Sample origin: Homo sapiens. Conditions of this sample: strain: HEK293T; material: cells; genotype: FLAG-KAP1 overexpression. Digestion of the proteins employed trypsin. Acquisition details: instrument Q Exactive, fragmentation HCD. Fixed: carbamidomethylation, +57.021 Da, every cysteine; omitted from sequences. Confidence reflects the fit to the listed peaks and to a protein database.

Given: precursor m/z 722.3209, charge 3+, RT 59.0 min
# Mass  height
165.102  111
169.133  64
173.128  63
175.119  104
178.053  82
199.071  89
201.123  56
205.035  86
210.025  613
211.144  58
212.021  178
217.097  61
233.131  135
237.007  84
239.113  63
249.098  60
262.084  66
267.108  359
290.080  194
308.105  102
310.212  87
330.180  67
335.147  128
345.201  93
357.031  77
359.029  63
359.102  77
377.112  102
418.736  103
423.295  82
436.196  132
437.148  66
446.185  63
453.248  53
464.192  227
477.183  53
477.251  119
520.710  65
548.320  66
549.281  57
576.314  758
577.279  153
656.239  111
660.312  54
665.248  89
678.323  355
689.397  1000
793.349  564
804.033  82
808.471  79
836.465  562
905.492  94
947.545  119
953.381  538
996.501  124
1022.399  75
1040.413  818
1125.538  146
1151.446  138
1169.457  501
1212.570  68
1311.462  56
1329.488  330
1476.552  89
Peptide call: HEPLVLFCESCDTLT(fo)CR (0.70); else HEPLVLFCESCDT(fo)LTCR (0.20)
Protein match: Transcription intermediary factor 1-beta (TRIM28, Q13263) | Position in protein: 214-230 | Protein's organism: Homo sapiens | Observed mass: 2163.941 Da
Fragment ions, assuming the first: y1+ 175.119 | int PL 211.144 | a2+ 239.113 | b2-H2O+ 249.098 | int CE-CO 262.084 | b2+ 267.108 | int CE 290.080 | int FC 308.105 | int PLV 310.212 | y2+ 335.147 | b6++ 345.201 | int CES-H2O 359.102 | int CES 377.112 | b7++ 418.736 | int PLVL 423.295 | int FCE 437.148 | y3-H2O+ 446.185 | y3+ 464.192 | y8++ 520.710 | a5+ 548.320 | b5+ 576.314 | y4+ 577.279 | y10-H2O++ 656.239 | y5-H2O+ 660.312 | y10++ 665.248 | y5+ 678.323 | b6+ 689.397 | y6+ 793.349 | a7+ 808.471 | b7+ 836.465 | y7+ 953.381 | b8+ 996.501 | y8-H2O+ 1022.399 | y8+ 1040.413 | b9+ 1125.538 | y9-H2O+ 1151.446 | y9+ 1169.457 | b10+ 1212.570 | y10+ 1329.488 | y11+ 1476.552